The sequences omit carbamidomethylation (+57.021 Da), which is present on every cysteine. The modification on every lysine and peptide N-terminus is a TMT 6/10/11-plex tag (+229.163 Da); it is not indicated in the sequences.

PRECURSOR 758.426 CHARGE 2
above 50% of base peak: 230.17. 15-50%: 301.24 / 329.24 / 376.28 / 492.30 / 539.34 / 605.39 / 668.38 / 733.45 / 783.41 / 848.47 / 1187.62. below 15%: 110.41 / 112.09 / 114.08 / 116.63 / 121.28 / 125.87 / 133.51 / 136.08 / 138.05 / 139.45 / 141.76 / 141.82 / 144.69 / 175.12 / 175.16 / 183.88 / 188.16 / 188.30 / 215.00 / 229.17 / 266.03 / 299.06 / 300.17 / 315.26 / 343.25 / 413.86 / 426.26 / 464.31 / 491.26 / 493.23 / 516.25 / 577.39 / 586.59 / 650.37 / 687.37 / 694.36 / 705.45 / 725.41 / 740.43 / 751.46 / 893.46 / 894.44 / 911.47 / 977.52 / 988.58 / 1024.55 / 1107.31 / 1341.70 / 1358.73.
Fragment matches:
230.17: tag ion
668.38: y3
329.24: b1
492.30: b2
301.24: a1
783.41: y4
376.28: y1
848.47: b5
605.39: b3
539.34: y2
733.45: b4
1187.62: y7
911.47: y5
464.31: a2
894.44: y5-NH3
1024.55: y6
977.52: b6
577.39: a3
136.08: Y immonium
705.45: a4
650.37: y3-H2O
893.46: y5-H2O
Leading candidate: VYLQN[Deamidated]EYK
Confidence in the match: 99%
Calculated monoisotopic mass: 1514.8386 Da | Intensity explained: 75% | Bond coverage: 7 of 7 | Protein match: Leucine-rich PPR motif-containing protein, mitochondrial (Lrpprc, Q6PB66) | Taxon: Mus musculus | Measured neutral mass: 1514.837 Da

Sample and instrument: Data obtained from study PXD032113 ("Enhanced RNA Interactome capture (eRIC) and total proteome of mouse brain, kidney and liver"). The sample was taken from Mus musculus. Sample details: strain: C57BL/6J; genotype: wild type. Proteolysis was carried out with trypsin. Acquisition instrument: Orbitrap Fusion Lumos.